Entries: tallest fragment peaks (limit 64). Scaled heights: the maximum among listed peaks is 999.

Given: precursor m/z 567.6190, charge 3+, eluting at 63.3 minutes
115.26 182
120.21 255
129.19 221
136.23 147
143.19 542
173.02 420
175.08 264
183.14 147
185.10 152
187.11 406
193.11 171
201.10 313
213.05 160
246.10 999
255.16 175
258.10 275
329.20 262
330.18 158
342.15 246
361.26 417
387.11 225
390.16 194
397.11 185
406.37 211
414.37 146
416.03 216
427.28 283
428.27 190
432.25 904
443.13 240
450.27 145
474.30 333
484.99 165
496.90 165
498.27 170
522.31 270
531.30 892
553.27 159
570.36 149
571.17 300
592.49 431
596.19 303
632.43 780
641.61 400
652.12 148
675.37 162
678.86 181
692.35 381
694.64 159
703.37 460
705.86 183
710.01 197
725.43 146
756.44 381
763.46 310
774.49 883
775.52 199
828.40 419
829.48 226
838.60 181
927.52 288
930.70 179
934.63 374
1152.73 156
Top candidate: AADALEAEGVAATVADAR (99%)
Theoretical neutral mass: 1699.8377 Da; Share of listed intensity explained: 45%; Residues whose order the peaks leave open: L5-E6, A7-E8
Fragment matches:
y1 175.08
y2 246.10
y3 361.26
y4 432.25
y5 531.30
y6 632.43
y7 703.37
y8 774.49
y10 930.70
b2 143.19
b3 258.10
b4 329.20
b6 571.17
b9 828.40
b10 927.52
b6-H2O 553.27
y8+i 775.52
b9+i 829.48

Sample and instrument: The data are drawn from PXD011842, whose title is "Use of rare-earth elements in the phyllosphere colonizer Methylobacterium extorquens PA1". This one is from Methylorubrum extorquens PA1. Conditions of this sample: strain: PA1; material: bacterial cells. Digestion of the proteins employed trypsin. Spectra were acquired by HCD fragmentation; the instrument was Orbitrap Fusion. Fragments were measured at unit resolution, so match them within 0.5 m/z.